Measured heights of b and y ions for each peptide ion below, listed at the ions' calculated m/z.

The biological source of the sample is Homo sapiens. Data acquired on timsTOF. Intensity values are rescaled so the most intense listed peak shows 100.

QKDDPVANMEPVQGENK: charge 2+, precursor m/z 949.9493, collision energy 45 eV
584.267 54 b5
674.347 90 y6
754.373 85 b7
771.400 41 y7
1031.483 64 y9
1216.563 100 y11

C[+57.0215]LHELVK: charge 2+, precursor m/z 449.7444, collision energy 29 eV
359.265 37 y3
411.181 16 b3
488.308 71 y4
540.224 59 b4
625.367 64 y5
653.308 100 b5
738.451 16 y6
752.376 34 b6

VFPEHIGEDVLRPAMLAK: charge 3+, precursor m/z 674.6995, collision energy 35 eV
499.813 40 y9++
557.326 35 y10++
630.364 56 y6
650.358 36 y12++
723.382 64 b6
775.430 34 y14++
780.404 50 b7
780.912 12 b14++
839.951 31 y15++
888.477 100 y16++
899.549 38 y8
902.974 29 b16++
909.446 29 b8
998.618 38 y9
1123.542 23 b10
1299.709 13 y12
1412.793 12 y13

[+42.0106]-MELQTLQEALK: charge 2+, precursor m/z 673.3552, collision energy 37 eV
260.197 37 y2
303.101 100 b2
331.234 62 y3
416.185 70 b3
460.277 52 y4
544.244 37 b4
588.335 63 y5
645.291 49 b5
701.419 43 y6
802.467 89 y7
930.525 79 y8
1043.609 22 y9
1172.652 36 y10